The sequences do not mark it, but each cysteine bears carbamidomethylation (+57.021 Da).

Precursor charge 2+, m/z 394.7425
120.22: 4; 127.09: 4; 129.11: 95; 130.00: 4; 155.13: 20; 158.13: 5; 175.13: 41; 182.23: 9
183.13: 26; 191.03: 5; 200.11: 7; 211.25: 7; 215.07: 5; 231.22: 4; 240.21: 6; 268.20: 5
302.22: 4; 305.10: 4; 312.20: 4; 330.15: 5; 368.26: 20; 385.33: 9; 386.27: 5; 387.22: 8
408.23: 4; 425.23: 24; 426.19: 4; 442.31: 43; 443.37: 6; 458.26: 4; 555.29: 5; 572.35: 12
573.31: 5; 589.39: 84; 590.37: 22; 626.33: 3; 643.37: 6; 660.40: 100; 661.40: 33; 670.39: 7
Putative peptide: KAFGPIR
Est. probability: 99%
Modified residues: none
Elemental formula: C37H61N11O8
Calculated mass: 787.4705 Da
Error: -0.0 ppm
Cleavages seen: 5 of 6
Protein: Glutamate--tRNA ligase (gltX, A0QUY7)
Protein positions: 445-451
Observed mass: 787.470 Da
Residues whose order the peaks leave open: P5-I6
Interpreted peaks: 120.22: imm. F; 158.13: y1-NH3; 175.13: y1; 182.23: b2-H2O; 183.13: b2-NH3; 200.11: b2; 330.15: b3-NH3; 368.26: y3-NH3; 385.33: y3; 387.22: b4-NH3; 425.23: y4-NH3; 426.19: y4-NH3 M+1; 442.31: y4; 443.37: y4 M+1; 572.35: y5-NH3; 573.31: y5-NH3 M+1; 589.39: y5; 590.37: y5 M+1; 643.37: y6-NH3; 660.40: y6; 661.40: y6 M+1

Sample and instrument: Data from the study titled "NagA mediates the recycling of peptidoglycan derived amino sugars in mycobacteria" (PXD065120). Sample origin: Mycolicibacterium smegmatis. Recorded for this sample: material: whole cells; medium: Middlebrook 7H9; time: mid-exponential phase (OD600 0.8); genotype: nagA deletion mutant. The sample was digested using trypsin. The instrument used was Orbitrap Fusion. Fragment tolerance: 0.5 m/z.